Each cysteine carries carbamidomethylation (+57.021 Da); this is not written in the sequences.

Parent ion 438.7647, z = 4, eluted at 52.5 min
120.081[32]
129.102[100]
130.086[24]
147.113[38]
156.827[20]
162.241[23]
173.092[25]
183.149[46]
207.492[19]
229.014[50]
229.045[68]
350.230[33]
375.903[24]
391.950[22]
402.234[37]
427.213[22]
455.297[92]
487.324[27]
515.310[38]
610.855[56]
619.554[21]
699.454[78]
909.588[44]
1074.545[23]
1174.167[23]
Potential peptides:
#1 KVSSLQAEPLPRLSVK | strong
Modified residues: none
Chemical formula: C78H138N22O23
Mass error: -0.5 ppm
Intensity explained: 51%
Cleavages seen: 4 of 15
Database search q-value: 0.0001
Protein's organism: Homo sapiens
Measured neutral mass: 1751.030 Da
Residues the ladder does not order: K1-S4, L5-E8, P9-L10, P11-V15
Ions assigned: 129.102 y1-H2O+ | 130.086 y1-NH3+ | 147.113 y1+ | 350.230 y6++ | 402.234 b4+ | 455.297 y8++ | 610.855 y11-NH3++ | 699.454 y6+ | 909.588 y8+

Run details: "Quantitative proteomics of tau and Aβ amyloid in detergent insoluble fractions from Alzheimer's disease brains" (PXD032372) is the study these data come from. Species: Homo sapiens. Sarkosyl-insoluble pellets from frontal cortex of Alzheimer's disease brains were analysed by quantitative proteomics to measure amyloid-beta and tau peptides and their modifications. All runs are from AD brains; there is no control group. Experimental condition: material: frontal cortex; clinical group: Alzheimer's disease. For digestion, Lys-N was used. Spectra from Orbitrap Eclipse, fragmentation method HCD.